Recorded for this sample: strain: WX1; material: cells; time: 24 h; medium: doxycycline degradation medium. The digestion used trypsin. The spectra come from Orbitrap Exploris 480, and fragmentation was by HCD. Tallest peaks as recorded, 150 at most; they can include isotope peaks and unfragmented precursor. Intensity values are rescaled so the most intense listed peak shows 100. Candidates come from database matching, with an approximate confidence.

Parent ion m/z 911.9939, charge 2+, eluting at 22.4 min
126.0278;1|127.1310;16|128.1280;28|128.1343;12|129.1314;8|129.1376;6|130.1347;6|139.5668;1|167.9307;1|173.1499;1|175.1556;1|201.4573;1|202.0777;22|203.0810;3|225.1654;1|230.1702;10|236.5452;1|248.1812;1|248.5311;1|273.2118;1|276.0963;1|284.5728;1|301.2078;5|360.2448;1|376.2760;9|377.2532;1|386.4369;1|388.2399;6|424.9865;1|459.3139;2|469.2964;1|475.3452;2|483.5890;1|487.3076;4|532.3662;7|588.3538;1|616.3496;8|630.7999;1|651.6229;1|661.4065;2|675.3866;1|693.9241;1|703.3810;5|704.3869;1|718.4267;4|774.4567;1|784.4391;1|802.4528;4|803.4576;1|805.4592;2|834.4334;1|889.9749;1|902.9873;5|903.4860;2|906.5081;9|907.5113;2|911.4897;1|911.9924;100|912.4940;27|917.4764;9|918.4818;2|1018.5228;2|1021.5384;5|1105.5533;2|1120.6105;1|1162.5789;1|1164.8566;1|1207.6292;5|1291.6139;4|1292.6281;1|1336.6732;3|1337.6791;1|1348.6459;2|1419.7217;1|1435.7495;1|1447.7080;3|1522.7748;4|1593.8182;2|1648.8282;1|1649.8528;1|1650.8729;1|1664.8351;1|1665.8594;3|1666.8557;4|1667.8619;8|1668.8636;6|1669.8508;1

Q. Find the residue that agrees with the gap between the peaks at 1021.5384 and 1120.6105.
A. They sit 99.0721 apart, and that matches valine (V) (residue mass 99.0684).

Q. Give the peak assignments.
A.
  376.28 y1 +K[TMT6plex]
  475.35 y2 +V
  532.37 y3 +G
  661.41 y4 +E
  718.43 y5 +G
  805.46 y6 +S
  906.51 y7 +T
  1021.54 y8 +D
  1120.61 y9 +V
  1207.63 y10 +S
  1336.67 y11 +E
  1435.75 y12 +V
  1522.77 y13 +S
  301.21 b1 +[TMT6plex]-A
  388.24 b2 +S
  487.31 b3 +V
  616.35 b4 +E
  703.38 b5 +S
  802.45 b6 +V
  917.48 b7 +D
  1018.52 b8 +T
  1105.55 b9 +S
  1162.58 b10 +G
  1291.61 b11 +E
  1348.65 b12 +G
  1447.71 b13 +V
  469.30 b3-H2O
  784.44 b6-H2O
  273.21 a1
  360.24 a2
  459.31 a3
  588.35 a4
  675.39 a5
  774.46 a6
  1419.72 a13
  902.99 parent-H2O²⁺
  911.99 parent²⁺
  230.17 intact tag
  127.13 tag reporter
  128.13 tag reporter
  128.13 tag reporter
  129.13 tag reporter
  129.14 tag reporter
  130.13 tag reporter
  704.39 b5 13C
  803.46 b6 13C
  903.49 parent-H2O²⁺ 13C
  907.51 y7 13C
  912.49 parent²⁺ 13C
  918.48 b7 13C
  1292.63 b11 13C
  1337.68 y11 13C

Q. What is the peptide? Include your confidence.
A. [TMT6plex]-ASVESVDTSGEGVK[TMT6plex]
Probability correct: 0.99

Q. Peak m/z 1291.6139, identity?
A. Assignment for m/z 1291.6139: b11, i.e. the first 11 residues (ASVESVDTSGE), charge 1+.

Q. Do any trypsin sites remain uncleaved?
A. Missed cleavages: none.

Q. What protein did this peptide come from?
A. Dihydrolipoyl dehydrogenase (AOB46_02405, A0A0N0IY78, Chryseobacterium indologenes), residues 233 to 246; number of other genes with the same peptide: 3.

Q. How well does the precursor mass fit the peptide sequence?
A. Since the calculated m/z is 911.9936, the error works out to +0.4 ppm.